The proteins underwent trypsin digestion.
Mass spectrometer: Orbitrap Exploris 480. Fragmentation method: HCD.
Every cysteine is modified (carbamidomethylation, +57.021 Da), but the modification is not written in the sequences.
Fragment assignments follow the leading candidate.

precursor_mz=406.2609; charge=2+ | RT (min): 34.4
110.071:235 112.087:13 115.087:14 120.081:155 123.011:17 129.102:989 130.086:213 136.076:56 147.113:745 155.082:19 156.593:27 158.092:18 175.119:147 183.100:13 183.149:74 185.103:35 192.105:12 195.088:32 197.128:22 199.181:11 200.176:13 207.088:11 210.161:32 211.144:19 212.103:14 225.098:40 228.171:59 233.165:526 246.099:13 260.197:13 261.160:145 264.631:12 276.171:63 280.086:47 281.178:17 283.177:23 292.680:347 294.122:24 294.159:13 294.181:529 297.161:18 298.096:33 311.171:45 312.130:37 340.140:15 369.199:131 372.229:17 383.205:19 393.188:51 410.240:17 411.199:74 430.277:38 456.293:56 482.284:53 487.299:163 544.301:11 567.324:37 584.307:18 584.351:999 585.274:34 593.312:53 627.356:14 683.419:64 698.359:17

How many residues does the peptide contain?
Length: 8 residues.

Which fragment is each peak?
175.119 = y1 | 430.277 = y4 | 487.299 = y5 | 584.351 = y6 | 292.680 = y6++ | 683.419 = y7 | 228.171 = b2 | 158.092 = y1-NH3 | 567.324 = y6-NH3 | 210.161 = b2-H2O | 211.144 = b2-NH3 | 261.160 = b6-NH3++ | 200.176 = a2 | 212.103 = internal-PGG | 311.171 = internal-VPGG | 410.240 = internal-PGGVV | 112.087 = immonium R-NH3

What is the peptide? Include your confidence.
#1 KVPGGVVR	secure

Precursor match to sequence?
The m/z calculates to 406.2611, so the error is -0.4 ppm.

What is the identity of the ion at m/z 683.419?
The ion y7 gives the peak at m/z 683.419; it corresponds to the last 7 residues (VPGGVVR), charge 1+.

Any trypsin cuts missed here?
Missed sites: 1, after K1.